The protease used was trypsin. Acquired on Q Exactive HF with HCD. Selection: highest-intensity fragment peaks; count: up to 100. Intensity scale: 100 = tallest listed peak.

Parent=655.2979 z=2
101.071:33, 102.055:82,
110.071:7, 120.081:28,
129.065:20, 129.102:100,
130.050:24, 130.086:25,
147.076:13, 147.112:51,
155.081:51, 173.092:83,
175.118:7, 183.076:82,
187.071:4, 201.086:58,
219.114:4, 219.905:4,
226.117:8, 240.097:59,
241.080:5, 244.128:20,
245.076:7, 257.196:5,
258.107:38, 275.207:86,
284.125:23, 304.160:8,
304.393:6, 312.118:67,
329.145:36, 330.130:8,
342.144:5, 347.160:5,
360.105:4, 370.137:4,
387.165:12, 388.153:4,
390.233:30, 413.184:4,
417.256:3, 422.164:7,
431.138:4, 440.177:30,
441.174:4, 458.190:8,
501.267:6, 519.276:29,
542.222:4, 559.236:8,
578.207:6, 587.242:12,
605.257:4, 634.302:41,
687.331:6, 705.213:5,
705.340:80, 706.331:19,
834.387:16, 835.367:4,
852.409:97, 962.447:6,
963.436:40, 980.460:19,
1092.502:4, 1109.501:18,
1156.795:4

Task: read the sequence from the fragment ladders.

The neutral mass of the precursor (m/z 655.2979, 2+) is 1308.581 Da.

The y ions, taken from the C-terminus, build up from water plus a proton (19.018):
y1 147.112: +128.094 = K
y2 275.207: +128.095 = K
y3 390.233: +115.026 = D
y4 519.276: +129.043 = E
y5 634.302: +115.026 = D
y6 705.340: +71.038 = A
y7 852.409: +147.069 = F
y8 980.460: +128.051 = Q
y9 1109.501: +129.041 = E
Final y -> MH+: 200.09 = tentatively A + E, order unknown

b series | from N-terminus | start H+ (1.007):
b2 201.086: +200.079 = tentatively A + E, or C + P, order unknown
b3 330.130: +129.044 = E
b4 458.190: +128.060 = Q
b5 605.257: +147.067 = F

The steps fix <gap 200.079>EQFADEDKK, where a mass stands for residues that they leave open.

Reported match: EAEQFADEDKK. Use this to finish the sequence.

200.079 Da is EA, whose residues add up to 200.080.
Total: 1308.583 Da calculated, 1308.581 Da from the precursor.

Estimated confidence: 99%
Fragment assignments: 101.071 (imm. Q), 102.055 (a1), 120.081 (imm. F), 129.102 (y1-18), 130.086 (y1-17), 147.112 (y1), 173.092 (a2), 183.076 (b2-18), 187.071 (internal AD), 201.086 (b2), 219.114 (internal FA), 240.097 (internal EQ-18), 244.128 (internal DK), 245.076 (internal DE), 257.196 (y2-18), 258.107 (internal EQ), 275.207 (y2), 312.118 (b3-18), 329.145 (internal AEQ), 330.130 (b3), 360.105 (internal DED), 390.233 (y3), 431.138 (internal ADED), 440.177 (b4-18), 458.190 (b4), 501.267 (y4-18), 519.276 (y4), 587.242 (b5-18), 605.257 (b5), 634.302 (y5), 687.331 (y6-18), 705.340 (y6), 852.409 (y7), 962.447 (y8-18), 963.436 (y8-17), 980.460 (y8), 1109.501 (y9)